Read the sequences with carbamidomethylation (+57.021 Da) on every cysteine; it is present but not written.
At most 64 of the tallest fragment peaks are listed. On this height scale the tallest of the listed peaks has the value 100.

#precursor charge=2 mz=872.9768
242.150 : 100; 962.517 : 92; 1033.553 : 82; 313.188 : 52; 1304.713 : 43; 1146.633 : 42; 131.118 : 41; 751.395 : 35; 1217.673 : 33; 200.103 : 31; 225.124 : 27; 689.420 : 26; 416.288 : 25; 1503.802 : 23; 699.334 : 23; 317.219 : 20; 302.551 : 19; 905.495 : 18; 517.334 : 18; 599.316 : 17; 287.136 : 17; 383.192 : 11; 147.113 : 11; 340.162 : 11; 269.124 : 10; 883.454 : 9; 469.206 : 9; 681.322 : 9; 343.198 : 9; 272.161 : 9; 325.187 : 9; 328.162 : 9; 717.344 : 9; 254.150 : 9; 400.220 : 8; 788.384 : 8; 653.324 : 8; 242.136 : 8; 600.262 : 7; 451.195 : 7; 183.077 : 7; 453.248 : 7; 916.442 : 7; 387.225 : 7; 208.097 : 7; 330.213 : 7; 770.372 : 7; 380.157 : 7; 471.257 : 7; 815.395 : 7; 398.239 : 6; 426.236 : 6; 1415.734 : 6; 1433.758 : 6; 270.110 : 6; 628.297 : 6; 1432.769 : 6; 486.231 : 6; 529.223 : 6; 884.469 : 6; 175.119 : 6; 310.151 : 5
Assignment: LQAQSALAGSETATVAVK
Confidence: near certain
PTMs: none
Molecular formula: C74H129N21O27
Calculated monoisotopic mass: 1743.9367 Da
Error: +1.4 ppm
Intensity explained: 69%
Backbone bonds with an ion: 13 of 17
Precursor neutral mass: 1743.939 Da
Peak identities: 147.11 -> y1, 200.10 -> int. QA, 225.12 -> b2-NH3, 242.15 -> b2, 254.15 -> int. SAL-H2O, 269.12 -> int. AQS-H2O, 272.16 -> int. SAL, 287.14 -> int. AQS, 313.19 -> b3, 317.22 -> y3, 328.16 -> int. QAQ, 343.20 -> int. SALA, 400.22 -> int. QSAL, 416.29 -> y4, 453.25 -> y9++, 517.33 -> y5, 599.32 -> b6, 689.42 -> y7, 905.50 -> y9, 962.52 -> y10, 1033.55 -> y11, 1146.63 -> y12, 1217.67 -> y13, 1304.71 -> y14, 1415.73 -> y15-NH3, 1432.77 -> y15, 1503.80 -> y16

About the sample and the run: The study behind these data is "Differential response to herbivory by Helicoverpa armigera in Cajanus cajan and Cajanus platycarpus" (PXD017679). The sample was taken from Cajanus cajan. Sample conditions: material: leaf. Proteins were subjected to digestion with trypsin. Recorded on Q Exactive HF.